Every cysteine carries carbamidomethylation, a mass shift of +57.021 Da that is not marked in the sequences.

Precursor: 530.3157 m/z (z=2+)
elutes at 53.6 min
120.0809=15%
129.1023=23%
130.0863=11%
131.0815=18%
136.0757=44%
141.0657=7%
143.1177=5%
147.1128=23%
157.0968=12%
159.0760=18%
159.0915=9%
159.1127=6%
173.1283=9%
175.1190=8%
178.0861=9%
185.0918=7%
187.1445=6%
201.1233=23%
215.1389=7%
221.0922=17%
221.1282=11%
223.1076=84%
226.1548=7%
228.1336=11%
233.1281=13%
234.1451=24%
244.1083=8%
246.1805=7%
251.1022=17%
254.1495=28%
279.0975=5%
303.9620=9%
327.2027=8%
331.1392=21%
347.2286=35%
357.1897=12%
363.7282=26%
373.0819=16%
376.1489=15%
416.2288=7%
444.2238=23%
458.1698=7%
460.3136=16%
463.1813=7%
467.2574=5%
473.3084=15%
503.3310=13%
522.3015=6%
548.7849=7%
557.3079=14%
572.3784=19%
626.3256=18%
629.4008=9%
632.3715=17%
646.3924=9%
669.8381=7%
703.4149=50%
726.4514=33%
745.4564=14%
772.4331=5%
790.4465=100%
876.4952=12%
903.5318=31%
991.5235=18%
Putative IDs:
* YGLPGLAQLK	99%
Chemical formula: C50H82N12O13 | Precursor mass error: +4.2 ppm | Explained intensity: 19% | Backbone bonds with an ion: 5 of 9 | Species: Homo sapiens | Measured neutral mass: 1058.617 Da
Peak identities: 147.1128 y1; 572.3784 y5; 629.4008 y6; 726.4514 y7; 363.7282 y7^2; 221.0922 b2; 129.1023 y1-H2O; 130.0863 y1-NH3; 136.0757 immonium Y
Probably mixed in: GTLSGWILSK, charge 2, m/z 531.30; its peaks: 159.0760 b2; 234.1451 y2; 347.2286 y3; 460.3136 y4; 646.3924 y5; 703.4149 y6; 790.4465 y7; 903.5318 y8

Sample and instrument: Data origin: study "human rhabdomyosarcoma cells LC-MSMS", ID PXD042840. The specimen is from Homo sapiens. Experimental condition: run type: blank. Cleaved with trypsin. For these measurements the instrument was Q Exactive HF and fragmentation was done by HCD.